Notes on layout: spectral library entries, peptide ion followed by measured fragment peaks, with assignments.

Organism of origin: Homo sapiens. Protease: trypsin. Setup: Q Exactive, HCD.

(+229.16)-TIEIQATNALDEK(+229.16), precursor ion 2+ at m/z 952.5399
138.0551 18
173.1494 8
176.1595 9
188.1594 10
230.1702 82 cleaved tag
287.1915 9
303.2229 16 a1
331.2179 53 b1
376.2759 41 y1
416.3077 12 a2
444.3019 37 b2
487.3077 10 y2-H2O
505.3184 86 y2
545.3504 16 a3
573.3447 100 b3
620.3449 29 y3
658.4325 12 a4
686.4287 39 b4
733.4296 18 y4
804.4653 13 y5
814.4872 46 b5
885.5242 21 b6
918.5115 17 y6
943.5371 9 parent-H2O++
986.5731 13 b7
1019.5554 24 y7
1090.5969 24 y8
1100.6171 11 b8
1171.6550 14 b9
1201.6223 12 y9-NH3
1218.6501 17 y9
1284.7408 7 b10
1331.7291 13 y10
1399.7677 14 b11
1460.7833 13 y11
1573.8713 7 y12
1745.9547 10
1746.9380 16
1748.9558 10
1749.9600 14
Probability correct: 0.99

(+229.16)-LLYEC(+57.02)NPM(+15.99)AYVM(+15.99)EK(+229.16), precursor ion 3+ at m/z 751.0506
136.0756 12 immonium Y
176.1597 6
181.0970 18
230.1703 100 cleaved tag
273.1227 6
301.2442 7
315.2595 7 a1
343.2539 26 b1
370.2179 18
376.2753 48 y1
377.2377 7
387.2036 7
447.3104 11
456.3372 37 b2
505.3184 22 y2
562.3218 12
588.3565 39 y3-CH4SO
614.8140 6
619.4013 28 b3
623.3281 34
657.3762 7
669.8384 7
687.4241 60 y4-CH4SO
704.8611 56
708.3806 16
708.7148 25
718.8569 12
748.4450 34 b4
817.4669 16
850.4853 14 y5-CH4SO
880.4775 6 a5
908.4743 19 b5
925.4974 7
931.5112 7
984.5159 6
994.5244 11 a6
1022.5182 32 b6
1343.7184 7
1344.7205 19
1346.7303 7
Probability correct: 0.90

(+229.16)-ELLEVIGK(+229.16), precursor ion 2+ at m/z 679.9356
136.0759 29
175.1193 7
188.1598 12
201.1237 10
230.1704 100 cleaved tag
232.1406 14
243.1340 7 internal LE
294.1814 7
331.2184 32 a1
356.2185 7 internal LLE
359.2129 81 b1
376.2760 39 y1
433.2976 68 y2
444.3021 18 a2
472.2973 55 b2
491.2812 9
505.3190 13
546.3818 47 y3
557.3873 9 a3
585.3815 44 b3
605.3408 11
610.3545 10
618.4032 7
638.3497 17
645.4496 31 y4
670.3312 7
686.4291 13 a4
695.3721 11
714.4243 93 b4
737.4163 7
774.4924 27 y5
813.4929 58 b5
833.3924 11
838.4697 7
887.5767 20 y6
926.5772 22 b6
1000.6653 18 y7
1200.7421 13
1201.7397 38
1204.7500 18
Probability correct: 0.99